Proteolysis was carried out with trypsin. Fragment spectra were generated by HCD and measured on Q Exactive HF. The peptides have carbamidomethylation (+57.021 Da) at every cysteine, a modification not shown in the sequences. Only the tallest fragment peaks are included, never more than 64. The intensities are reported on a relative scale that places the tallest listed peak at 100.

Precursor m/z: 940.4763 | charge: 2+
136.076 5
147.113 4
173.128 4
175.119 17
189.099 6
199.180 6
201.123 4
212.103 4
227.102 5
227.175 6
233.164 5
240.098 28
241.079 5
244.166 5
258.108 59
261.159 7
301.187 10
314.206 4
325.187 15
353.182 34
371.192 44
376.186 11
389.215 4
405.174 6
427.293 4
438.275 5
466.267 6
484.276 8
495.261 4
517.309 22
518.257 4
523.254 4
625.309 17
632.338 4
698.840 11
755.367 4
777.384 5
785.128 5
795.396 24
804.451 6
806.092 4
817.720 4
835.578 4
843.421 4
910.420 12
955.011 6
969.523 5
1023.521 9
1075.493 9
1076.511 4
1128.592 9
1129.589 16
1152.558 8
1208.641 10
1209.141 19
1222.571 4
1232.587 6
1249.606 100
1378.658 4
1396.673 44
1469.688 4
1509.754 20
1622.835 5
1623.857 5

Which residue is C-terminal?
Arginine [R].

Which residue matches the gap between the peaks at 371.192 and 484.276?
They sit 113.084 apart, and that matches leucine or isoleucine (L/I) (residue mass 113.084).

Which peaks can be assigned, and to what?
175.119,y1
389.215,y3
517.309,y4
632.338,y5
795.396,y6
910.420,y7
1023.521,y8
1152.558,y9
1249.606,y10
625.309,y10++
1396.673,y11
698.840,y11++
1509.754,y12
1622.835,y13
258.108,b2
371.192,b3
484.276,b4
777.384,y6-H2O
1232.587,y10-NH3
1378.658,y11-H2O
240.098,b2-H2O
241.079,b2-NH3
353.182,b3-H2O
466.267,b4-H2O
199.180,internal II-CO
227.102,internal PE
227.175,internal II
233.164,internal IF-CO
261.159,internal IF
136.076,Imm-Y

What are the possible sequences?
EQIIFPEIDYDKVDR
Confidence: secure, 99%